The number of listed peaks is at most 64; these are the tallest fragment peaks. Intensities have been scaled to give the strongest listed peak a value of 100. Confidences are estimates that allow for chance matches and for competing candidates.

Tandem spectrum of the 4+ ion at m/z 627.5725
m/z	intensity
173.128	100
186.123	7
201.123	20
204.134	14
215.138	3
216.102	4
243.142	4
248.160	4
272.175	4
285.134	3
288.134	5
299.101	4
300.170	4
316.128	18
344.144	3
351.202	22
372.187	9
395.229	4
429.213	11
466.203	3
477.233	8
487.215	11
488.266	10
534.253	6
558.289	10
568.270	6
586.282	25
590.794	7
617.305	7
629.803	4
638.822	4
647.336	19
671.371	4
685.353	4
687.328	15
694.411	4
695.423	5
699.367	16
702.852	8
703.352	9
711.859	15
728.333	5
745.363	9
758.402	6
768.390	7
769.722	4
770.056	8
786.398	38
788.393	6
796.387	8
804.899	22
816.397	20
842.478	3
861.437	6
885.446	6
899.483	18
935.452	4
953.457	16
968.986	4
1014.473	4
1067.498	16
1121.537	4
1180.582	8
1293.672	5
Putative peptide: TVGGKEDVIWELLNHAQEHFGK
Conf.: near certain
PTMs: none
Calculated mass: 2506.2605 Da
Error: +0.2 ppm
Share of listed intensity explained: 80%
Cleavages seen: 15 of 21
From protein: Serotransferrin (TF, Q29443)
Location: 278-299
Species: Bos taurus
Residues the ladder does not order: T1-V2, G3-D7, G21-K22
Peak identities: y2 204.134, y3 351.202, y4 488.266, y5 617.305, y6 745.363, y7 816.397, y8 953.457, y8²⁺ 477.233, y9 1067.498, y9²⁺ 534.253, y10 1180.582, y10²⁺ 590.794, y11 1293.672, y11²⁺ 647.336, y12²⁺ 711.859, y13²⁺ 804.899, y14²⁺ 861.437, y20³⁺ 769.722, b2 201.123, b7 687.328, b8 786.398, b9 899.483, y2-H2O 186.123, y6-NH3 728.333, y8-H2O 935.452, y11-NH3²⁺ 638.822, y12-H2O²⁺ 702.852, y12-NH3²⁺ 703.352, y13-NH3²⁺ 796.387, b8-H2O 768.390, a2 173.128, a8 758.402, IW-CO internal 272.175, HF internal 285.134, WE-CO internal 288.134, IW internal 300.170, WE internal 316.128, EDV internal 344.144, GGKE internal 372.187, IWE internal 429.213, HAQE internal 466.203, y20³⁺ isotope 770.056

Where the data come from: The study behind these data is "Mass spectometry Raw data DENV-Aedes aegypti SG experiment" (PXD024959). The study covers Aedes aegypti and Dengue virus. The proteins had been digested by trypsin.